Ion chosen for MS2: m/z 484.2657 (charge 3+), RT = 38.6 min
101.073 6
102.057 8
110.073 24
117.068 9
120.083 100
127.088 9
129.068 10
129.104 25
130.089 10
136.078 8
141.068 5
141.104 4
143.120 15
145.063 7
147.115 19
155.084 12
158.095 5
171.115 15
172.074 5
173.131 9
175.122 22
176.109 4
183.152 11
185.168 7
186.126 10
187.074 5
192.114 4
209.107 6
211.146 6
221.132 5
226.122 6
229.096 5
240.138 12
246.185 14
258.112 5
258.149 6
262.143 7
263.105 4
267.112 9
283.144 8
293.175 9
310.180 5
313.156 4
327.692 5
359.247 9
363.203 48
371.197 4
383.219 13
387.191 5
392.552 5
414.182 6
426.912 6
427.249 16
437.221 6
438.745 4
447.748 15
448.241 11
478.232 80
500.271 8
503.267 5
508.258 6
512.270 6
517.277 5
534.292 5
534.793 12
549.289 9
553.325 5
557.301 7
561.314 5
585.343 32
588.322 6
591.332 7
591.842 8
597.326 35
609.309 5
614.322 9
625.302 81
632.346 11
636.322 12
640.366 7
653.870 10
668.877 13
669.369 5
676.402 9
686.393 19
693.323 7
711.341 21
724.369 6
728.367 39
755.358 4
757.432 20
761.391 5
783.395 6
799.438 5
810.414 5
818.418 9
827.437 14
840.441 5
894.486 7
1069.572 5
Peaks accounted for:
| m/z | ion |
|---|---|
| 175.122 | y1 +R |
| 359.247 | y3 +AI |
| 585.343 | y5 +PE |
| 293.175 | y5++ |
| 686.393 | y6 +T |
| 757.432 | y7 +A |
| 894.486 | y8 +H |
| 447.748 | y8++ |
| 512.270 | y9++ +E |
| 597.326 | y11++ +GI |
| 653.870 | y12++ +L |
| 145.063 | b2 +GS |
| 258.149 | b3 +L |
| 557.301 | b6 +GIE |
| 158.095 | y1-NH3 |
| 669.369 | y6-NH3 |
| 438.745 | y8-H2O++ |
| 503.267 | y9-H2O++ |
| 588.322 | y11-H2O++ |
| 240.138 | b3-H2O |
| 117.068 | a2 |
| 437.221 | int GIEH |
| 102.057 | E immonium |
| 110.073 | H immonium |
Proposed peptide: GSLGIEHATPEAIR, probability 0.99
Mods: none
Calculated mass: 1449.7576 Da
Precursor mass error: +12.2 ppm
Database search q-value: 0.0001
Protein: Ribonuclease M5 (rnmV, A0AAW9JRD6)
Position in protein: 92-105
Protein's organism: Carnobacterium maltaromaticum
Precursor neutral mass: 1449.775 Da
Order taken from the database: G1-S2, G4-I5, P10-E11, A12-I13
Probably co-isolated: KEELGGNVFDSTR, charge 3, m/z 484.58; its peaks: y3 363.203, b3 387.191, y4 478.232, b6 614.322, y5 625.302, y6 724.369, b7 728.367, b8 827.437

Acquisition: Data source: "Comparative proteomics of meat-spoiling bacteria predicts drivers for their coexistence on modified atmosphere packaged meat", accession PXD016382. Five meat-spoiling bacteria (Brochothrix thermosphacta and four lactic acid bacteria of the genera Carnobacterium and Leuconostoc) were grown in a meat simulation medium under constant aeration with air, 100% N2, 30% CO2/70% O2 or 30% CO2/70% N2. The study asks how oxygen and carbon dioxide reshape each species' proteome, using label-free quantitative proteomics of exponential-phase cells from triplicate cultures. The sample: material: bacterial cells; medium: meat simulation medium; time: exponential growth phase. The sample was digested using trypsin. Data were collected with HCD fragmentation on Q Exactive HF-X.